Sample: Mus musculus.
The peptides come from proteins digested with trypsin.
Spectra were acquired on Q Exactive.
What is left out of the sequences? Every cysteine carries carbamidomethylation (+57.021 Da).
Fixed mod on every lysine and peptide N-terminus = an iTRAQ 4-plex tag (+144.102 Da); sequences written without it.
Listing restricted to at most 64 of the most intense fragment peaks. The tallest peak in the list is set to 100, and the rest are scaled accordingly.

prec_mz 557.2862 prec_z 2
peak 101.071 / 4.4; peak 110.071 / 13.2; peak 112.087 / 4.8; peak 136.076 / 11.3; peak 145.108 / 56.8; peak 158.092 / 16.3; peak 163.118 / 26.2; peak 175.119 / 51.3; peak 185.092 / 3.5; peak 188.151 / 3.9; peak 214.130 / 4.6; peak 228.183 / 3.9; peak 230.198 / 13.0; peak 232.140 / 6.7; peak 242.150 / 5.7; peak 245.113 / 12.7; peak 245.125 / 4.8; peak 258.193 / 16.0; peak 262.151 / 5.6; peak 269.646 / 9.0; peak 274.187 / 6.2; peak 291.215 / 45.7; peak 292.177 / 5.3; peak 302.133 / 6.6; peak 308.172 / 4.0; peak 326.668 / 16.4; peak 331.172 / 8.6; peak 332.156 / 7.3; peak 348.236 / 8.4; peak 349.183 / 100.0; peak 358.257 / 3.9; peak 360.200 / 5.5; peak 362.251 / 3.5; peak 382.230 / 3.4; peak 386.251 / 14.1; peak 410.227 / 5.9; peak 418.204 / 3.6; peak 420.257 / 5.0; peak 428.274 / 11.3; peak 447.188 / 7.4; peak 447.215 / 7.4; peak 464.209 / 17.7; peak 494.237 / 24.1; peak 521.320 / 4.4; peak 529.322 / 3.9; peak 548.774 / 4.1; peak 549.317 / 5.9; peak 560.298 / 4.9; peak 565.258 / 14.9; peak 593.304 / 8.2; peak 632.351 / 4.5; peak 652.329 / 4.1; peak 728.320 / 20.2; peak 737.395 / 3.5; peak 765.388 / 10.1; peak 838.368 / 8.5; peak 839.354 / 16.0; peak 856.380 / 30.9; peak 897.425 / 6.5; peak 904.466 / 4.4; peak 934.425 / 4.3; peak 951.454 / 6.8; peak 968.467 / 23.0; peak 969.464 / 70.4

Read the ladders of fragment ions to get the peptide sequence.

The neutral mass calculated from the precursor m/z 557.2862 and charge 2+ is 1112.558 Da.

Reading the y ions from the C-terminus, with water plus a proton (19.018) as the start:
y1 175.119: +156.101 = R
y2 262.151: +87.032 = S
y3 349.183: +87.032 = S
y4 464.209: +115.026 = maybe D
y5 565.258: +101.049 = T
y6 728.320: +163.062 = Y
y7 856.380: +128.060 = Q
What remains between the final y ion and the whole peptide (MH+)? 257.19 = L/I with the terminal +144.10

The b-ion series, read from the N-terminus, with a start of 1.007 (one proton):
b1 258.193: +257.186 = L/I with the terminal +144.10
b2 386.251: +128.058 = Q
b3 549.317: +163.066 = Y
b5 765.388: +216.071 = a gap (could be D + T, or E + S, in either order)
From: last b ion; to: whole peptide (MH+ - H2O); difference: 330.17 = a gap that this step does not resolve

From these steps alone: LQYT[115.026]SSR. L = Leu or Ile.

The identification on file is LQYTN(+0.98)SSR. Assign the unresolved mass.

115.026 Da is N(+0.98), whose residues add up to 115.027.
Calculated mass 1112.558 Da; observed 1112.558 Da.

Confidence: 0.99
Annotated peaks: imm(Q) (101.07) | imm(R-NH3) (112.09) | imm(Y) (136.08) | whole tag (145.11) | y1-NH3 (158.09) | y1 (175.12) | a1 (230.20) | y2-NH3 (245.13) | b1 (258.19) | y2 (262.15) | y3-H2O (331.17) | y3-NH3 (332.16) | y3 (349.18) | a2 (358.26) | b2 (386.25) | y4-NH3 (447.19) | y4 (464.21) | a3 (521.32) | p-NH3++ (548.77) | b3 (549.32) | y5 (565.26) | b4-H2O (632.35) | y6 (728.32) | a5 (737.40) | b5 (765.39) | y7-H2O (838.37) | y7-NH3 (839.35) | y7 (856.38)